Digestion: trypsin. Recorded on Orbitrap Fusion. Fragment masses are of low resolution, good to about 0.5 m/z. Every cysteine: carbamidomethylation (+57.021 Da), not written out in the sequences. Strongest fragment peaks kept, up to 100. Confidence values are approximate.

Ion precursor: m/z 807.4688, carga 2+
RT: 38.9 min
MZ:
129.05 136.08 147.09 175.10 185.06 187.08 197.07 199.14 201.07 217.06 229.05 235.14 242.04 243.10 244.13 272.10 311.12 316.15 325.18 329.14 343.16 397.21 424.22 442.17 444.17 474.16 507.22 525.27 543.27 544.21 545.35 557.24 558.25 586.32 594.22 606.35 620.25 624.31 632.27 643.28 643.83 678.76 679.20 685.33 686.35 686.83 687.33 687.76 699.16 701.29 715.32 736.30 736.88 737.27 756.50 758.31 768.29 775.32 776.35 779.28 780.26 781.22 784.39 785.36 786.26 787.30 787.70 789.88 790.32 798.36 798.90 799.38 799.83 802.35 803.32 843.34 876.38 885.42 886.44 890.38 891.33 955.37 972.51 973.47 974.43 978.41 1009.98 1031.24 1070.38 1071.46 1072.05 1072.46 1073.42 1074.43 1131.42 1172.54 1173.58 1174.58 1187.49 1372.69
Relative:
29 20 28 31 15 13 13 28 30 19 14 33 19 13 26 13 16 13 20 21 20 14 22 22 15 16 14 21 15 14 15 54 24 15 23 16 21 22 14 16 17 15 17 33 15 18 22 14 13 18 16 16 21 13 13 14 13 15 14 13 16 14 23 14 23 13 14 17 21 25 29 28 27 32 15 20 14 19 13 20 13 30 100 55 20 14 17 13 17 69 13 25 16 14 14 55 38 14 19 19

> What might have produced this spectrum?
AAVSLTVSTVKPLGDR
Confidence: 0.99

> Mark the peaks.
  175.10 y1 +R
  557.24 y5
  685.33 y6 +K
  784.39 y7 +V
  885.42 y8 +T
  972.51 y9 +S
  1071.46 y10 +V
  1172.54 y11 +T
  643.28 y12^2+ +L
  1372.69 y13 +S
  686.83 y13^2+
  242.04 b3 +AAV
  329.14 b4 +S
  442.17 b5 +L
  543.27 b6 +T
  272.10 y2-H2O
  311.12 b4-H2O
  424.22 b5-H2O
  525.27 b6-H2O
  624.31 b7-H2O
  798.36 parent-H2O^2+
  558.25 y5 M+1
  686.35 y6 M+1
  785.36 y7 M+1
  886.44 y8 M+1
  973.47 y9 M+1
  1173.58 y11 M+1

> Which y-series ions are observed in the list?
y1, y5, y6, y7, y8, y9, y10, y11, y12 and y13.

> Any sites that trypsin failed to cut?
No missed cleavages.

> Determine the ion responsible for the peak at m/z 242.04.
What appears at m/z 242.04 is b3, namely the first 3 residues (AAV), charge 1+.

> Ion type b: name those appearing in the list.
b3, b4, b5 and b6.